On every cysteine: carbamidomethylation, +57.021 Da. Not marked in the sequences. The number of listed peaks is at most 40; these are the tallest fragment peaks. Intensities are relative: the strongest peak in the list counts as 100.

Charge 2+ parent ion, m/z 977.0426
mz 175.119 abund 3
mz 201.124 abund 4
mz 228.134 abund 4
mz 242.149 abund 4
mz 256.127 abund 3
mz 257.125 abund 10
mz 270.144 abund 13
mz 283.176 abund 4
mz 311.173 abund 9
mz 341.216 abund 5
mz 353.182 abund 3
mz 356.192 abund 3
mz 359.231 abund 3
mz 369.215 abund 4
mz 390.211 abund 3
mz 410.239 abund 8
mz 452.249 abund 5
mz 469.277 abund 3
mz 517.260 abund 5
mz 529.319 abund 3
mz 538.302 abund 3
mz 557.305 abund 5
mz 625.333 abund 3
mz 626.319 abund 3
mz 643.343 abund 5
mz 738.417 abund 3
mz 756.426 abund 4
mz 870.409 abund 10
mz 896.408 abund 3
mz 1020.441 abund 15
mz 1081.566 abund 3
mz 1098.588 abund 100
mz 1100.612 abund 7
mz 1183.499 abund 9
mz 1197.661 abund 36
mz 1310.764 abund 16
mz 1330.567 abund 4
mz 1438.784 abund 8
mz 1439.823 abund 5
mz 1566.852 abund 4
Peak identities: 175.119 = y_1, 201.124 = b_2, 228.134 = int. VQ, 242.149 = int. QI, 257.125 = int. QQ, 270.144 = b_3-H2O, 341.216 = int. QIV, 356.192 = int. VQQ, 369.215 = b_4-H2O, 390.211 = y_3, 469.277 = int. VQQI, 625.333 = b_6-H2O, 626.319 = b_6-NH3, 643.343 = b_6, 738.417 = b_7-H2O, 756.426 = b_7, 1081.566 = y_10-NH3, 1098.588 = y_10, 1197.661 = y_11, 1566.852 = y_14
Rank 1: ISSVQQIVPALEIANTNR
Confidence: 0.90
Modifications: none; Chemical formula: C84H145N25O28; Calculated mass: 1952.0691 Da; Mass error: +0.8 ppm; Bond coverage: 7 of 17; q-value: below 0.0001; Residues the ladder does not order: I1-S2, S3-V4, P9-N15, T16-N17

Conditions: Source species: Trichoplax sp. H2. Conditions of this sample: material: whole animals. Proteolytic enzyme: trypsin. Instrument used: Q Exactive. Fragmentation used: HCD.